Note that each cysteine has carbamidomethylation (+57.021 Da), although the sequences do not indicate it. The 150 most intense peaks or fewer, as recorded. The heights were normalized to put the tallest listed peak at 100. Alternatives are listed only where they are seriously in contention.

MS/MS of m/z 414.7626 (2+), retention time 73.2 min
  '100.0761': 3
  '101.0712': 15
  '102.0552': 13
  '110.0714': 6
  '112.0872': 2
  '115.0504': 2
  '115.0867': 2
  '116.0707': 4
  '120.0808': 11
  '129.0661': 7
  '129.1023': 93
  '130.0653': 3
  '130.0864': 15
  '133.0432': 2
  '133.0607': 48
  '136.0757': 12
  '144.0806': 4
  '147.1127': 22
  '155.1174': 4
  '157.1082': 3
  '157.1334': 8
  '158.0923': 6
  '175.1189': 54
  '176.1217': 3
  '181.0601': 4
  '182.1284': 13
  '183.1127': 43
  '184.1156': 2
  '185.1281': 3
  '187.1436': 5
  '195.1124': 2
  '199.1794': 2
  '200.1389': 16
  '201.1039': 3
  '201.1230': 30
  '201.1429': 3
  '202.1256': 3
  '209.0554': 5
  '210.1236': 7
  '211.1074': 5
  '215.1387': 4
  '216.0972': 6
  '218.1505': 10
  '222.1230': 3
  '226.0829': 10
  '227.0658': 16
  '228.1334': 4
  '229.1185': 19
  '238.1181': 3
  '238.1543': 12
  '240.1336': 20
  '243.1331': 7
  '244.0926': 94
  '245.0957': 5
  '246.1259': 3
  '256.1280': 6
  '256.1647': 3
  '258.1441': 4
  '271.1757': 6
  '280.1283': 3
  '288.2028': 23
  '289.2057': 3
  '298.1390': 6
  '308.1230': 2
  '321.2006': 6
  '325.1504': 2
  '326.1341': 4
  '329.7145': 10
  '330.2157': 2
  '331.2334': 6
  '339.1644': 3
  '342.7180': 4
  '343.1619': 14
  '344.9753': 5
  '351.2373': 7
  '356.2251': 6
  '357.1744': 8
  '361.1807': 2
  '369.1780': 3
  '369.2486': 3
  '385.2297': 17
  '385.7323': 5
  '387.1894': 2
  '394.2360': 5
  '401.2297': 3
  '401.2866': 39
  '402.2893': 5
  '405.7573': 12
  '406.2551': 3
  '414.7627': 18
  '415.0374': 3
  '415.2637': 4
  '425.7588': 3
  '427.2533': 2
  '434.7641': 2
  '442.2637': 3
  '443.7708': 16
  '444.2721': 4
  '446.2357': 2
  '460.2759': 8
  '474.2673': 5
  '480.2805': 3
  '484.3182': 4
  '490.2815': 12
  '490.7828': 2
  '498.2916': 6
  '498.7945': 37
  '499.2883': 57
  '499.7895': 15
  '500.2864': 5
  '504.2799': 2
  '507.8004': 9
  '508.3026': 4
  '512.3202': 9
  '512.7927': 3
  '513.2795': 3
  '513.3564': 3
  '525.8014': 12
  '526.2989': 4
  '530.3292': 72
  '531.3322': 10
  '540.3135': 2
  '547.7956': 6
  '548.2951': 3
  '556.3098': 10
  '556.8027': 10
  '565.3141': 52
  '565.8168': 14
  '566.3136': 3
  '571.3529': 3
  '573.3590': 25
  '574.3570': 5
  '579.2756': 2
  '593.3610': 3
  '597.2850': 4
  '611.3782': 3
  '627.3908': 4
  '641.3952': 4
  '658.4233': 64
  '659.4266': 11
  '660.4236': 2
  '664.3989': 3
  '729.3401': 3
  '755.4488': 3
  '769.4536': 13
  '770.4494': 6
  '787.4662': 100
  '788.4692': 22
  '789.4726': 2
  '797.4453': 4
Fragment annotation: y1-H2O 129.1023; y2-NH3 201.1230; y5 573.3590; y1 147.1127; p²⁺ 414.7627; y2-H2O 200.1389; y1-NH3 130.0864; imm. E 102.0552; b2-H2O 238.1543; p-H2O²⁺ 405.7573; y2 218.1505; y4 460.2759; y3 331.2334; b4 498.2916; y5 13C 574.3570; y6-NH3²⁺ 342.7180; p²⁺ 13C 415.2637; b3 369.2486; a1 100.0761; p-H2O²⁺ 13C 406.2551; b2 256.1647; y2-H2O 13C 201.1429; b5 611.3782; y2-NH3 13C 202.1256; b4-H2O 480.2805; b6-H2O 664.3989; y4-H2O 442.2637; b5-H2O 593.3610
Call: [Formyl]-VKLELAK
How sure: very low
Neutral mass: 827.511 Da

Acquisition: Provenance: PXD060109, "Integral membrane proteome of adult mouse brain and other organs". The sample material stems from Mus musculus. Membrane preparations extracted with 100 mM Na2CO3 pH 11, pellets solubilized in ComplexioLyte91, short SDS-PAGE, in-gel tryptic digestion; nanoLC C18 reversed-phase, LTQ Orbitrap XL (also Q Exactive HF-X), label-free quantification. Sample details: genotype: wild type; material: skeletal muscle; extract: integral membrane fraction (carbonate-extracted); time: adult. Proteolytic enzyme: trypsin.